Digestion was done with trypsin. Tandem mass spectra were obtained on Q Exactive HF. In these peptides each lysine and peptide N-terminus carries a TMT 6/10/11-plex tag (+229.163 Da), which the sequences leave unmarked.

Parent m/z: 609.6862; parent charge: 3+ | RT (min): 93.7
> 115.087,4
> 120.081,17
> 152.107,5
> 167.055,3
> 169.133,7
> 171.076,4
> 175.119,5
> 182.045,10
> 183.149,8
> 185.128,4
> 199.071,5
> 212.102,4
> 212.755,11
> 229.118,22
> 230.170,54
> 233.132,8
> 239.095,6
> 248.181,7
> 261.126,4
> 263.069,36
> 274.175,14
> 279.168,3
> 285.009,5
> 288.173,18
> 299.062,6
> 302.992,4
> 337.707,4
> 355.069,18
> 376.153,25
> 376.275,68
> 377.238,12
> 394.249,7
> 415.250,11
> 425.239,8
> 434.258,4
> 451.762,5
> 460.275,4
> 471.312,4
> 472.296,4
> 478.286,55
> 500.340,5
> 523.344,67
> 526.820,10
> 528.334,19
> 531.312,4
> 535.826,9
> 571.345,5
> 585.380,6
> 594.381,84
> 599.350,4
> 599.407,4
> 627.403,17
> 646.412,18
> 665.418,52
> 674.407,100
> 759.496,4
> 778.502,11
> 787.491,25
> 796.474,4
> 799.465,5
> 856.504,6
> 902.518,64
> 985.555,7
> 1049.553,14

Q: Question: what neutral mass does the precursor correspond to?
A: 1826.037 Da, where the mass equals 3 times (m/z − 1.00728).

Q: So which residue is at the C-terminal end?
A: The residue is lysine (K).

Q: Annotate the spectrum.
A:
mz,ion
674.407,b4
594.381,y3
376.275,y1
523.344,y2
902.518,b6
478.286,b2
230.170,whole tag
665.418,y4
263.069,DM(+15.99) internal
376.153,LDM(+15.99) internal
787.491,b5
229.118,LD internal
646.412,a4
120.081,imm F
1049.553,b7
377.238,b1
778.502,y5
425.239,PVLD internal
233.132,M(+15.99)L-CO internal
985.555,b7-CH4SO
759.496,a5
460.275,b2-H2O
261.126,M(+15.99)L internal
185.128,LA internal

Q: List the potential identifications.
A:
#1 FTPVLDM(+15.99)LAAFK, 99%

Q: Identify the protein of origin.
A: Phosphorylase b kinase regulatory subunit (PHKB, F7CHY6), residues 640 to 651.

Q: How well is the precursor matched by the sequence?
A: Calculation gives m/z 609.6879, hence an error of -2.7 ppm.

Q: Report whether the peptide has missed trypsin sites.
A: None.